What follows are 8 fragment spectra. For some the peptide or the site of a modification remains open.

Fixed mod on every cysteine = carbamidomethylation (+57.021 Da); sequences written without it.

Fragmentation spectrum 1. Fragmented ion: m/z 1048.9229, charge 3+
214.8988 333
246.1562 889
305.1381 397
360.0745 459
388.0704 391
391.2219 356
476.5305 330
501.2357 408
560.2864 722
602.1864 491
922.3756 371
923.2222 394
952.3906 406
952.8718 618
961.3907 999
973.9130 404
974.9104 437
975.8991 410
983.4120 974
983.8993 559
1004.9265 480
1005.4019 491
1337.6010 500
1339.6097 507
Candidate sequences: no confident match
Measured neutral mass: 3143.747 Da

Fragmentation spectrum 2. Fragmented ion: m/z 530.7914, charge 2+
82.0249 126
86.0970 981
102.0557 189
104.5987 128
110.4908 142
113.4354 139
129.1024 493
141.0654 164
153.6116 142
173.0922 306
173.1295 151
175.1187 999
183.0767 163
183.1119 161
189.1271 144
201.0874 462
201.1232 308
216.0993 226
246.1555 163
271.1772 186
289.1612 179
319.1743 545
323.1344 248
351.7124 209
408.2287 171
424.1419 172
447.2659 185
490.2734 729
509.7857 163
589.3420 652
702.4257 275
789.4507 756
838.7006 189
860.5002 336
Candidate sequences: no confident match
Measured neutral mass: 1059.568 Da

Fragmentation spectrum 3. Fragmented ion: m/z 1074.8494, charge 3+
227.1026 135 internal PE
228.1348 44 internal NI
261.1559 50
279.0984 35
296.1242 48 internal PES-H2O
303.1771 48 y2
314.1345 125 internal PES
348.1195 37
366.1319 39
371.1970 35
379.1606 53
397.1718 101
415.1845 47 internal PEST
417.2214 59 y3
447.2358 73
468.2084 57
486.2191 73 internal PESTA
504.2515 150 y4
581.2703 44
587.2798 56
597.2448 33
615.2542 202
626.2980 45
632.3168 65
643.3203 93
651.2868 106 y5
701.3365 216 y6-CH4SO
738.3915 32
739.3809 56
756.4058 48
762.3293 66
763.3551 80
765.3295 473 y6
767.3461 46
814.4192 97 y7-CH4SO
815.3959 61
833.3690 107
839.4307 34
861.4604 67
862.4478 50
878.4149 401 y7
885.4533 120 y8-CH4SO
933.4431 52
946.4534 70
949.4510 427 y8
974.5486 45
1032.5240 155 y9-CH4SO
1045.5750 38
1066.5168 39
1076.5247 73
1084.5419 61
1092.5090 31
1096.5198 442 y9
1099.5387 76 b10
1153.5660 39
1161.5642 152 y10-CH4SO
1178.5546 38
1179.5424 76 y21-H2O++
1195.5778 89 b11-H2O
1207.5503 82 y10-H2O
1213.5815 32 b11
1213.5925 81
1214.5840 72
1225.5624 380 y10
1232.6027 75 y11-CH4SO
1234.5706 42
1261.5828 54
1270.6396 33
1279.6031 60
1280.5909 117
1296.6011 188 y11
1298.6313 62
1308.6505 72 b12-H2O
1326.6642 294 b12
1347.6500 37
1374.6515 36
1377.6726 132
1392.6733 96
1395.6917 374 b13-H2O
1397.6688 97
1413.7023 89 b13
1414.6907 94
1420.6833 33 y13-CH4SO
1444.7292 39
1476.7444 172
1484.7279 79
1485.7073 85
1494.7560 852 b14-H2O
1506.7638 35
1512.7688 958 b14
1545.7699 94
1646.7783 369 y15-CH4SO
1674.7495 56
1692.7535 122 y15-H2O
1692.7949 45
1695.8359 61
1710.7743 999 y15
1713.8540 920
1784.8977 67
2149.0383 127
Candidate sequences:
  ELGSFVLTHDNISVPESTAEFAINM(ox)SNQR 0.99
Mass error: -1.1 ppm
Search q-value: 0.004
Measured neutral mass: 3221.526 Da

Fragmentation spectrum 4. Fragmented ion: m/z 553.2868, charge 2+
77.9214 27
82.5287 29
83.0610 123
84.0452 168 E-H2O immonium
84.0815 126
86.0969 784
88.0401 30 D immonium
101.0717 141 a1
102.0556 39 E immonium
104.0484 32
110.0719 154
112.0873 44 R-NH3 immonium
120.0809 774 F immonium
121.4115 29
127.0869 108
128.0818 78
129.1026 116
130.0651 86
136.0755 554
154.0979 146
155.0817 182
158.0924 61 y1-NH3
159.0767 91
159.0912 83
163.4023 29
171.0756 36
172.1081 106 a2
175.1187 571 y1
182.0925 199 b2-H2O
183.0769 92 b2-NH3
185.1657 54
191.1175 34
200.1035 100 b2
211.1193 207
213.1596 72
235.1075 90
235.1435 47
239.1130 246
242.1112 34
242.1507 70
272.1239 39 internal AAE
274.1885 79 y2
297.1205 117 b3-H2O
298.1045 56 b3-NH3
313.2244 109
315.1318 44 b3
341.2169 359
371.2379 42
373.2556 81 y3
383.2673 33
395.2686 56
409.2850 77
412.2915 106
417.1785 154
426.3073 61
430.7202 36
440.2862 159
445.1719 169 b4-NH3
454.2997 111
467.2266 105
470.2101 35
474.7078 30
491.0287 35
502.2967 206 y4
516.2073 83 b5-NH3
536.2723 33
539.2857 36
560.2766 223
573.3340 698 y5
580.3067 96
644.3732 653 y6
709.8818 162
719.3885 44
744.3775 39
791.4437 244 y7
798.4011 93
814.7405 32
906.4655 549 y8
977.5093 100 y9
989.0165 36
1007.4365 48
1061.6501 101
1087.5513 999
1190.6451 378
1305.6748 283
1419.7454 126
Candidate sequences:
  QADFAAEVVR 0.99
Mass error: +2.4 ppm
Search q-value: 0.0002
Measured neutral mass: 1104.559 Da

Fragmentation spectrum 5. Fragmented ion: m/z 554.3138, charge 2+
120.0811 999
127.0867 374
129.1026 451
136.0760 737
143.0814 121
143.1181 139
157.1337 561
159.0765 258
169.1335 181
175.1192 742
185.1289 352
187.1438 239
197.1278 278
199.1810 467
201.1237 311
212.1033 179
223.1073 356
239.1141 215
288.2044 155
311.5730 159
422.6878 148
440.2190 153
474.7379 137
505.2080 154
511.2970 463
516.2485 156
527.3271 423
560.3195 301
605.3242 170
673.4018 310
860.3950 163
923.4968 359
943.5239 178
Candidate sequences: unassigned
Measured neutral mass: 1106.613 Da

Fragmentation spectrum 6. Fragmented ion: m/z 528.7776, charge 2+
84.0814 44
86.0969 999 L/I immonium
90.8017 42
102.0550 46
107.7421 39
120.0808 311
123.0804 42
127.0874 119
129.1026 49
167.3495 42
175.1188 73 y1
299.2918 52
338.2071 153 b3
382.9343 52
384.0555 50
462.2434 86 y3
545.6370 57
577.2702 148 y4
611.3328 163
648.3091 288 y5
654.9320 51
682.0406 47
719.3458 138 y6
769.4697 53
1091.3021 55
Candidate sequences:
  (pyro)-QLLAADTWR 0.90
Mass error: +0.6 ppm
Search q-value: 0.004
Measured neutral mass: 1055.541 Da

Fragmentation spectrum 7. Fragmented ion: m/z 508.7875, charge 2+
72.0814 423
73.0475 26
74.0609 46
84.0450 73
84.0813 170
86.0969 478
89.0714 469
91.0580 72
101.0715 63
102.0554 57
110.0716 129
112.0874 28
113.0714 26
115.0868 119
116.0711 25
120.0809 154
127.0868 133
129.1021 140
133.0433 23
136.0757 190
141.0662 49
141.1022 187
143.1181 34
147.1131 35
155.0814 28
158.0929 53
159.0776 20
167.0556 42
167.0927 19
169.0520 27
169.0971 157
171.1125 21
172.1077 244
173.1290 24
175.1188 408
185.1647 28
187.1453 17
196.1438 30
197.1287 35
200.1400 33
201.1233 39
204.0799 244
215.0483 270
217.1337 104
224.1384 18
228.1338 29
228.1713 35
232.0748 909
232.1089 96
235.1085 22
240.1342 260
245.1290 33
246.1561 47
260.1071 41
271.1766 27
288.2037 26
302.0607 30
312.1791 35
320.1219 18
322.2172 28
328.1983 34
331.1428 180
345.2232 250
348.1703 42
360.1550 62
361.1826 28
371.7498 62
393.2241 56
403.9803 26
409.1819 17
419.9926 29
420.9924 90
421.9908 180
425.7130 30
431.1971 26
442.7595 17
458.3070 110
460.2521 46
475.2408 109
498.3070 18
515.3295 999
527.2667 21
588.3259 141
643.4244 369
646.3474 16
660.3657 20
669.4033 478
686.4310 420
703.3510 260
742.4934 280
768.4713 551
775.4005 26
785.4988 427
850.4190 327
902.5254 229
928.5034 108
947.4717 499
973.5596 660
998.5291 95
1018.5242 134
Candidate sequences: unassigned
Measured neutral mass: 1015.560 Da

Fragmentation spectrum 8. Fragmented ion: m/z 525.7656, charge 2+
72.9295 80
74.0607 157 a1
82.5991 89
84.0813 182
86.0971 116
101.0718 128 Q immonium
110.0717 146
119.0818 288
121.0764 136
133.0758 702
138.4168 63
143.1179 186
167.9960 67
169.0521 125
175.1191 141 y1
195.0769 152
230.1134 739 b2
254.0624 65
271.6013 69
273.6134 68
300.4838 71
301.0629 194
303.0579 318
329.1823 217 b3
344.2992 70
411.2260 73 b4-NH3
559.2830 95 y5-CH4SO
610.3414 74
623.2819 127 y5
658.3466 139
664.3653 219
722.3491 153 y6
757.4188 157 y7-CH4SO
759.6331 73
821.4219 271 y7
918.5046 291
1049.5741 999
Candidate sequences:
  TQVVVDSM(ox)R 0.70
  none of these 0.30
Measured neutral mass: 1049.517 Da

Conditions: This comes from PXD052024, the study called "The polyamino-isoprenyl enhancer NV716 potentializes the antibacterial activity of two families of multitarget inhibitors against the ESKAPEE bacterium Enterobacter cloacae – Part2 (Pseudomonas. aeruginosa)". Material from Pseudomonas aeruginosa BWHPSA046 was analysed. Proteins were cut into peptides with trypsin. Acquisition instrument: Q Exactive Plus. Charge deconvolution was applied to those fragments whose charge was readable.